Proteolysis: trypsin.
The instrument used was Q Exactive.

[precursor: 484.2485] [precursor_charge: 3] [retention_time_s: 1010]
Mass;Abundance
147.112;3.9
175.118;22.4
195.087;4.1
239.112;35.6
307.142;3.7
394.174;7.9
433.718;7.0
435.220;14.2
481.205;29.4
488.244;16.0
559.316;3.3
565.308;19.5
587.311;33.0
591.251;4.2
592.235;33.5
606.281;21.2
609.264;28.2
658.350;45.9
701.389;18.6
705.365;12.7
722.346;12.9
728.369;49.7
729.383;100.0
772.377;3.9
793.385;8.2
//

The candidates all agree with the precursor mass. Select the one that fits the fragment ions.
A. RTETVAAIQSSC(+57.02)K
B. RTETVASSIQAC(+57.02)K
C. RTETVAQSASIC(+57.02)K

Answer: A (RTETVAAIQSSC(+57.02)K).

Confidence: firm
Fragment ions: 147.11 y_1, 307.14 y_2, 394.17 y_3, 481.21 y_4, 488.24 b_4, 559.32 a_5, 587.31 b_5, 591.25 y_5-H2O, 592.24 y_5-NH3, 609.26 y_5, 658.35 b_6, 701.39 a_7, 722.35 y_6, 729.38 b_7, 793.39 y_7